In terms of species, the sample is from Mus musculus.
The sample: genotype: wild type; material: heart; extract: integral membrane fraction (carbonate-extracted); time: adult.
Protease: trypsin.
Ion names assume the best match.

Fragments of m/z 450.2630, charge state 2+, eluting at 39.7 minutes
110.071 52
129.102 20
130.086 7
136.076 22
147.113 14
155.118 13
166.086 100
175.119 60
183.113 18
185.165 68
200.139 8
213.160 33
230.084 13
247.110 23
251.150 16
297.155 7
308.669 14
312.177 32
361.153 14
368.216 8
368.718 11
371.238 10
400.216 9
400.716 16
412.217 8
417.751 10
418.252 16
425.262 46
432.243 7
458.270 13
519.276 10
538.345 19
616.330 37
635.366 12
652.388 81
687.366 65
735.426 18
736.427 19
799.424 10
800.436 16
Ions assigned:
129.102  y1-H2O
130.086  y1-NH3
147.113  y1
185.165  a2
213.160  b2
308.669  y6^2
432.243  y4
519.276  y5
616.330  y6
687.366  y7
ID: VIAPSGVEK
Certainty: 0.99
Mods: none | Formula: C40H70N10O13 | Monoisotopic mass: 898.5124 Da | Precursor mass error: -1.0 ppm | Explained intensity: 28% | Bonds covered: 5 of 8 | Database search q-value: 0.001 | Protein: NADH dehydrogenase [ubiquinone] 1 beta subcomplex subunit 11, mitochondrial (Ndufb11, O09111) | Residues: 35-43 | Species: Mus musculus | Termini: one end was not made by the enzyme | Stretches of unproven order: V1-I2, G6-E8